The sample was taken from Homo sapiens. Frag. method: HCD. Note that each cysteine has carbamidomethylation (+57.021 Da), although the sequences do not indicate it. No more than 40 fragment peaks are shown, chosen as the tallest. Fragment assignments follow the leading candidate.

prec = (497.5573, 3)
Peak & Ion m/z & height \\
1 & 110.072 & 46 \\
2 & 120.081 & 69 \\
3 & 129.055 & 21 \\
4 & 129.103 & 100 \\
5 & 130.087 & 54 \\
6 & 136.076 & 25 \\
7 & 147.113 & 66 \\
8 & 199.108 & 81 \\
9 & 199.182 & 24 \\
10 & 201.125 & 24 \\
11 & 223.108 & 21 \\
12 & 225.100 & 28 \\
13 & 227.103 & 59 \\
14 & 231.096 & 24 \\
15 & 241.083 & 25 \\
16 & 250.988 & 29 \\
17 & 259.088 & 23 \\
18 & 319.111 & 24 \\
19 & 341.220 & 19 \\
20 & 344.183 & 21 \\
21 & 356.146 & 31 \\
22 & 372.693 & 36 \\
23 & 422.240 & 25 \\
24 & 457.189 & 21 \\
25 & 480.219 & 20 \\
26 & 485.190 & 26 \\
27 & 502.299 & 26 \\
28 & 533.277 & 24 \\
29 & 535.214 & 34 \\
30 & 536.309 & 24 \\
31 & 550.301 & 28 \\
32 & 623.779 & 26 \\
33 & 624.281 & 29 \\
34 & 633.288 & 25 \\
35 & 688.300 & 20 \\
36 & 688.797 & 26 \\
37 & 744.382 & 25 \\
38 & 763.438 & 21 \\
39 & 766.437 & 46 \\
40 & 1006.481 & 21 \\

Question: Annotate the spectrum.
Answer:
m/z 110.072: imm H
m/z 120.081: imm F
m/z 129.103: y1-H2O
m/z 130.087: y1-NH3
m/z 147.113: y1
m/z 199.108: a2
m/z 227.103: b2
m/z 344.183: y5(2+)
m/z 356.146: b3
m/z 372.693: y6(2+)
m/z 422.240: y3
m/z 485.190: b4
m/z 533.277: y4-NH3
m/z 535.214: b9(2+)
m/z 550.301: y4
m/z 623.779: y10-H2O(2+)
m/z 624.281: y10-H2O(2+)+i
m/z 688.300: y11-H2O(2+)
m/z 688.797: y11-NH3(2+)
m/z 744.382: y6
m/z 1006.481: y8

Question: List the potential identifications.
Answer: PEEEFDGHQFQK
Probability correct: 99%

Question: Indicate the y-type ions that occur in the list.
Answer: y1, y3, y4, y5, y6 and y8.

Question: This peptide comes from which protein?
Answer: Interferon alpha-4 (IFNA4, P05014), residues 62 to 73; number of other genes with the same peptide: 1.